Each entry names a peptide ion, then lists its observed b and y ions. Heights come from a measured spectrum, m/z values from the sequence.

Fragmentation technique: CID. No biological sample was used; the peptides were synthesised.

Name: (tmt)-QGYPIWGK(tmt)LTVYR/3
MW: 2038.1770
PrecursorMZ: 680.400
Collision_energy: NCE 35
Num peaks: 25
338.18 120 y2+
358.23 200 b1+
415.25 240 b2+
437.25 80 y3+
504.82 160 y6++
533.33 280 y7++
538.30 80 y4+
578.31 799 b3+
626.37 400 y8++
651.38 240 y5+
675.37 160 b4+
694.91 200 b8++
731.44 759 y10++
751.45 320 b9++
788.45 400 b5+
801.97 400 b10++
812.97 200 y11++
841.48 999 y12++
851.51 559 b11++
933.04 559 b12++
974.53 40 b6+
1031.55 40 b7+
1065.66 80 y7+
1251.74 80 y8+
1461.88 80 y10+

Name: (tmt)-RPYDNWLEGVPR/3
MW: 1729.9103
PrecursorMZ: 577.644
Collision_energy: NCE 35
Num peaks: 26
175.12 20 y1+
193.64 10 b1++
272.17 60 y2+
323.70 30 b3++
371.24 20 y3+
381.21 999 b4++
386.27 20 b1+
428.26 380 y4+
438.23 120 b5++
531.27 180 b6++
557.30 340 y5+
587.81 130 b7++
646.39 20 b3+
652.34 390 b8++
670.39 200 y6+
673.33 20 y11++
680.85 410 b9++
730.38 190 b10++
761.41 40 b4+
778.91 30 b11++
856.47 80 y7+
875.46 30 b5+
970.51 300 y8+
1061.54 30 b6+
1345.65 10 y11+
1360.68 10 b9+

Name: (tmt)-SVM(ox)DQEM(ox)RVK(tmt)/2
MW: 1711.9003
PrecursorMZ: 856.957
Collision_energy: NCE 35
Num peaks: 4
678.33 999 b4+
778.48 666 y4+
935.43 333 b6+
1035.58 999 y6+

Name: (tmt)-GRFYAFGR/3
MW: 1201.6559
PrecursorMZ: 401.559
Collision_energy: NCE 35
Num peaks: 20
175.12 172 y1+
190.11 17 y3++
222.15 568 b2++
225.63 52 y4++
232.14 155 y2+
287.19 155 b1+
295.68 69 b3++
307.16 52 y5++
377.22 172 b4++
379.21 999 y3+
380.69 431 y6++
412.73 207 b5++
443.29 34 b2+
450.25 947 y4+
486.27 637 b6++
514.78 723 b7++
613.31 258 y5+
753.42 17 b4+
760.38 138 y6+
824.46 17 b5+

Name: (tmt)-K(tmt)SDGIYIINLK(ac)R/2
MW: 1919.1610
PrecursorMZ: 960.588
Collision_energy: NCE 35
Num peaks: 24
345.22 10 y2+
458.31 30 y3+
561.83 100 b6++
572.35 40 y4+
587.43 170 b1+
618.37 100 b7++
674.46 90 b2+
685.44 70 y5+
731.94 170 b9++
788.48 100 b10++
789.49 999 b3+
798.52 50 y6+
846.51 60 b4+
873.53 90 b11++
1074.67 20 y8+
1122.66 70 b6+
1131.69 789 y9+
1235.74 90 b7+
1246.72 40 y10+
1333.75 130 y11+
1348.82 80 b8+
1462.87 40 b9+
1575.95 30 b10+
1746.06 80 b11+

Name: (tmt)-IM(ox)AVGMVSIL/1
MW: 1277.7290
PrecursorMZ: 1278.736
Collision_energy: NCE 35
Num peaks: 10
490.29 48 b2+
561.33 60 b3+
660.40 205 b4+
717.42 96 b5+
718.42 96 y7+
848.46 409 b6+
936.49 36 y9+
947.53 782 b7+
1034.56 530 b8+
1147.64 999 b9+

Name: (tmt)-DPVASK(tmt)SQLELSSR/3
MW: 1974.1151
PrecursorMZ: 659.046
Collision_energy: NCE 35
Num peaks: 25
262.15 10 y2+
345.20 410 b1+
349.18 20 y3+
442.25 10 b2+
462.27 180 y4+
528.83 60 b6++
541.32 30 b3+
572.34 60 b7++
591.31 30 y5+
612.36 40 b4+
636.37 170 b8++
638.87 60 y9++
682.39 50 y10++
692.91 130 b9++
699.39 10 b5+
704.39 40 y6+
717.91 60 y11++
757.43 509 b10++
767.44 10 y12++
813.98 170 b11++
815.97 999 y13++
832.45 30 y7+
857.49 60 b12++
901.01 130 b13++
919.48 30 y8+

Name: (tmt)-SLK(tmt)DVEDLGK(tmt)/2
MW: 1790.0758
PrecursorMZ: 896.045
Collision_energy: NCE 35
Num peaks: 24
317.20 20 b1+
376.28 140 y1+
430.29 30 b2+
433.30 130 y2+
546.38 979 y3+
565.84 20 b6++
623.36 180 b7++
661.41 200 y4+
679.90 30 b8++
681.41 40 y8++
708.41 80 b9++
737.95 120 y9++
787.54 160 b3+
790.45 70 y5+
889.52 240 y6+
902.57 450 b4+
1001.64 50 b5+
1004.55 130 y7+
1130.68 200 b6+
1245.71 999 b7+
1358.79 110 b8+
1361.80 70 y8+
1415.81 120 b9+
1474.89 40 y9+

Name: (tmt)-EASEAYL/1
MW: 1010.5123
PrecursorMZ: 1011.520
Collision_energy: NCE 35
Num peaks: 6
359.21 80 b1+
430.25 100 b2+
517.28 150 b3+
646.32 609 b4+
717.36 989 b5+
880.42 999 b6+

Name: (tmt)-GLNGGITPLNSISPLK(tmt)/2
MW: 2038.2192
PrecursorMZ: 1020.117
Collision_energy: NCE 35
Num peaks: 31
287.19 20 b1+
376.28 350 y1+
400.28 90 b2+
489.36 60 y2+
514.32 180 b3+
571.34 100 b4+
586.41 869 y3+
628.36 400 b5+
673.44 869 y4+
741.45 649 b6+
786.53 140 y5+
820.48 10 y14++
842.49 979 b7+
873.56 250 y6+
877.02 10 y15++
939.55 20 b8+
987.60 280 y7+
1052.63 170 b9+
1100.69 40 y8+
1166.67 230 b10+
1197.74 999 y9+
1253.71 210 b11+
1298.79 430 y10+
1366.79 330 b12+
1411.87 60 y11+
1453.82 480 b13+
1468.89 60 y12+
1525.92 110 y13+
1639.96 80 y14+
1663.96 150 b15+
1753.04 20 y15+

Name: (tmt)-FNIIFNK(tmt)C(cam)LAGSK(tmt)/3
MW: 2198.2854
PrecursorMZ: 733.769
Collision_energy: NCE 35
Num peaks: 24
376.28 200 y1+
377.24 350 b1+
463.31 160 y2+
491.28 240 b2+
520.33 619 y3+
591.37 480 y4+
604.37 360 b3+
611.37 340 y7++
668.41 729 b7++
704.45 360 y5+
717.45 380 b4+
741.93 470 y9++
748.43 460 b8++
798.47 709 y10++
804.97 380 b9++
840.49 659 b10++
855.01 310 y11++
864.52 420 b5+
869.00 110 b11++
912.52 999 b12++
978.56 110 b6+
1221.74 40 y7+
1335.82 40 b7+
1679.97 10 b10+

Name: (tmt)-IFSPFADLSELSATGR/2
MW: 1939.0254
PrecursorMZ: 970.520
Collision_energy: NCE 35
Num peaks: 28
333.19 10 y3+
343.25 240 b1+
404.23 20 y4+
490.32 300 b2+
491.26 60 y5+
577.35 430 b3+
604.34 210 y6+
682.35 10 y13++
733.38 40 y7+
820.42 120 y8+
821.48 130 b5+
892.51 130 b6+
933.50 999 y9+
1007.54 839 b7+
1048.53 170 y10+
1119.56 140 y11+
1120.62 130 b8+
1207.66 70 b9+
1266.63 90 y12+
1336.70 170 b10+
1363.69 959 y13+
1449.78 90 b11+
1450.72 490 y14+
1536.81 40 b12+
1597.79 729 y15+
1607.85 20 b13+
1708.90 10 b14+
1765.92 30 b15+

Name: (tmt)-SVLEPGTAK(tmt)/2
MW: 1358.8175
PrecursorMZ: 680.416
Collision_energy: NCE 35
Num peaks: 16
317.20 100 b1+
376.28 120 y1+
416.27 160 b2+
447.31 60 y2+
529.35 220 b3+
548.36 40 y3+
605.38 40 y4+
658.40 999 b4+
702.43 989 y5+
755.45 20 b5+
812.47 20 b6+
831.48 140 y6+
913.52 30 b7+
944.56 150 y7+
984.56 50 b8+
1043.63 60 y8+

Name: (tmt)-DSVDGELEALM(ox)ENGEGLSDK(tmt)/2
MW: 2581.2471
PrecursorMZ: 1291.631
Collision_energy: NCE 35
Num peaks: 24
376.28 143 y1+
432.23 48 b2+
531.30 48 b3+
578.33 95 y3+
646.32 999 b4+
748.44 238 y5+
832.39 238 b6+
934.50 190 y7+
945.47 190 b7+
1048.55 238 y8+
1074.52 428 b8+
1145.55 333 b9+
1177.59 190 y9+
1258.64 476 b10+
1324.63 95 y10+
1405.67 95 b11+
1437.71 143 y11+
1508.75 190 y12+
1534.71 95 b12+
1637.79 48 y13+
1648.76 48 b13+
1750.87 48 y14+
1834.82 95 b15+
1936.94 333 y16+